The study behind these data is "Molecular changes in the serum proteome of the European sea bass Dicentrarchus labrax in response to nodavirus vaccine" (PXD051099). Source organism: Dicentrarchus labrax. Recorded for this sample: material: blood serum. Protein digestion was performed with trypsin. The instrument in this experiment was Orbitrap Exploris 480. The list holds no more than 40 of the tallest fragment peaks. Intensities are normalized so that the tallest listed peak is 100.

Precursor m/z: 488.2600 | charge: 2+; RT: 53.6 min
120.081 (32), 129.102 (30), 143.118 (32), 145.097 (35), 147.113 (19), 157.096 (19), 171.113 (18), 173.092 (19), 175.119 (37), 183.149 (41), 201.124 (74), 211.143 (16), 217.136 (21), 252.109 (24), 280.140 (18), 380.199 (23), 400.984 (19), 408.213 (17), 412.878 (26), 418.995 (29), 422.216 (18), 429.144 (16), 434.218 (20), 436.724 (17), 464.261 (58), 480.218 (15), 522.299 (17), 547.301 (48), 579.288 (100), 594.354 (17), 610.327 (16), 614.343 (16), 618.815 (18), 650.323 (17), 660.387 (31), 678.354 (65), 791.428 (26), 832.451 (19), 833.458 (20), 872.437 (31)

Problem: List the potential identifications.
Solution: SPMILAMGR
Probability correct: 0.99
Alternative assignments: none

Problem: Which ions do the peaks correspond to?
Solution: 547.30 [y5]; 175.12 [y1]; 660.39 [y6]; 791.43 [y7]; 434.22 [y4]; 157.10 [a2]